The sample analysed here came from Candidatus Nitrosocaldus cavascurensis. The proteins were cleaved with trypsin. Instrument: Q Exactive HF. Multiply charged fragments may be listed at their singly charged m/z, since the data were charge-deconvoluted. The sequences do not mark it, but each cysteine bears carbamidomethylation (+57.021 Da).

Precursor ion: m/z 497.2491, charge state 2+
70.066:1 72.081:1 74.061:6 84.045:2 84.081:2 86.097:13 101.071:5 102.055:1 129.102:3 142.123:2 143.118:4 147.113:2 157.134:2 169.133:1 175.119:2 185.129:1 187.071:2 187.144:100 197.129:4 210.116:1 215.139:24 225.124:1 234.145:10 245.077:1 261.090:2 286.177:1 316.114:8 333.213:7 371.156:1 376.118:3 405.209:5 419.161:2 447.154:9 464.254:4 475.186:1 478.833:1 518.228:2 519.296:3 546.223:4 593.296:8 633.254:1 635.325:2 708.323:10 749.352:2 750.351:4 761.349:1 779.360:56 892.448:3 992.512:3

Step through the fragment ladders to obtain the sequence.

For the precursor at m/z 497.2491 in charge state 2+, the neutral mass is 992.484 Da.

Beginning at water plus a proton (19.018), read the y ions from the C-terminus:
y1 147.113: +128.095 = K
y2 234.145: +87.032 = S
y3 333.213: +99.068 = V
y4 464.254: +131.041 = M
y5 593.296: +129.042 = E
y6 708.323: +115.027 = D
y7 779.360: +71.037 = A
y8 892.448: +113.088 = L/I
Taking the last y ion from MH+ leaves 101.04 = T

In the b series, reading runs from the N-terminus and begins at a proton (1.007):
b2 215.139: +214.132 = maybe L/I + T; order not shown
b3 286.177: +71.038 = A

Result: TLADEMVSK, 992.485 Da (calculated). The mass differences alone cannot distinguish L from I.

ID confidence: secure
What each peak is:
Imm-V: 72.081
a1: 74.061
Imm-E-18: 84.045
Imm-K-17: 84.081
Imm-L/I: 86.097
Imm-E: 102.055
y1-18: 129.102
y1: 147.113
int LA-28: 157.134
int LA: 185.129
int AD: 187.071
a2: 187.144
b2-18: 197.129
b2: 215.139
y2: 234.145
int DE: 245.077
int EM: 261.090
b3: 286.177
int ADE: 316.114
y3: 333.213
int DEM: 376.118
int ADEM: 447.154
y4: 464.254
int DEMV: 475.186
y5: 593.296
y6: 708.323
y7-18: 761.349
y7: 779.360
y8: 892.448